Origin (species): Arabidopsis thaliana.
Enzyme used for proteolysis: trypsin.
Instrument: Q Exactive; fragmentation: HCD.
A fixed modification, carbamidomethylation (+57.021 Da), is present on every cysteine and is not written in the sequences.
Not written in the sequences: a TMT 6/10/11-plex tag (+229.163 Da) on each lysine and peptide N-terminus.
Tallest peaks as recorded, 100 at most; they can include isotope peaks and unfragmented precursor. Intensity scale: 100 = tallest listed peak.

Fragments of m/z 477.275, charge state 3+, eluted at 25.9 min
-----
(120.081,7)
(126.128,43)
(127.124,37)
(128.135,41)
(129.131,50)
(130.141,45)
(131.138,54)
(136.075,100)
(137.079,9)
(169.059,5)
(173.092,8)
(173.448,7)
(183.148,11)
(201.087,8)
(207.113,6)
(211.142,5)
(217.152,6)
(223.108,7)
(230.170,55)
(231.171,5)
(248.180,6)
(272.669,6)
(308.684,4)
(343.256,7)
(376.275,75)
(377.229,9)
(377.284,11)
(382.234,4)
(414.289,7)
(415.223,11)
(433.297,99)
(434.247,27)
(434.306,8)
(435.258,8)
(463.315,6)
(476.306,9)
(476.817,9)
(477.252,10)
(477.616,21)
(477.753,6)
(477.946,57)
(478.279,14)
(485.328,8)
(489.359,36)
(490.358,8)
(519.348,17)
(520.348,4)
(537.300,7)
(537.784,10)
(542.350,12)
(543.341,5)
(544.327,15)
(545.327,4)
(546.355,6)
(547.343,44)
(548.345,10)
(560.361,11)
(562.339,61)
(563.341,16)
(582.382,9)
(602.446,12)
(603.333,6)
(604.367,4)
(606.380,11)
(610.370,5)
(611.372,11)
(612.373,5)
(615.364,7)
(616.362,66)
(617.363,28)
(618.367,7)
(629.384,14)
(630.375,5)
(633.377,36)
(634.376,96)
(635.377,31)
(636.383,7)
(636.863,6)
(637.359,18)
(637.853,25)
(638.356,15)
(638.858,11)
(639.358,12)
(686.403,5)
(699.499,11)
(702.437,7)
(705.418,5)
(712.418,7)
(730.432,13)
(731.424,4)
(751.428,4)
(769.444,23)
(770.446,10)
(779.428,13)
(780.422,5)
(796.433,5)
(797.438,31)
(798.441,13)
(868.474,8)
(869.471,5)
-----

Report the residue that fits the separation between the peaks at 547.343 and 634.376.
The interval measures 87.033 and matches serine (S), residue mass 87.032.

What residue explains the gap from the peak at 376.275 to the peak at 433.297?
It works out to 57.022, which fits glycine (G) (residue mass 57.021).

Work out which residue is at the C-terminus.
K, that is, lysine.

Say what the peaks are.
  120.081 imm. F
  126.128 reporter
  127.124 reporter
  128.135 reporter
  129.131 reporter
  130.141 reporter
  131.138 reporter
  136.075 imm. Y
  137.079 imm. Y iso1
  173.092 AE-CO internal
  201.087 AE internal
  217.152 y2++
  230.170 intact tag
  231.171 intact tag iso1
  272.669 y3-H2O++
  376.275 y1+
  433.297 y2+
  519.348 a3+
  520.348 a3+ iso1
  544.327 y3-H2O+
  545.327 y3-H2O+ iso1
  547.343 b3+
  548.345 b3+ iso1
  562.339 y3+
  563.341 y3+ iso1
  606.380 a4+
  615.364 y4-H2O+
  616.362 b4-H2O+
  617.363 b4-H2O+ iso1
  618.367 b4-H2O+ iso2
  633.377 y4+
  634.376 b4+
  635.377 b4+ iso1
  636.383 b4+ iso2
  769.444 a5+
  770.446 a5+ iso1
  779.428 b5-H2O+
  796.433 y5+
  797.438 b5+
  798.441 b5+ iso1
  868.474 b6+
  869.471 b6+ iso1

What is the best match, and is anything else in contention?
{"FGISYAEGK": 0.99}

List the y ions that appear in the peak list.
y1, y2, y3, y4 and y5.

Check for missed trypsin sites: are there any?
Zero missed sites.

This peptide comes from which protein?
Probable aldo-keto reductase 4 (At1g60710, Q93ZN2), residues 90 to 98; the same sequence is also encoded elsewhere (other genes: 4).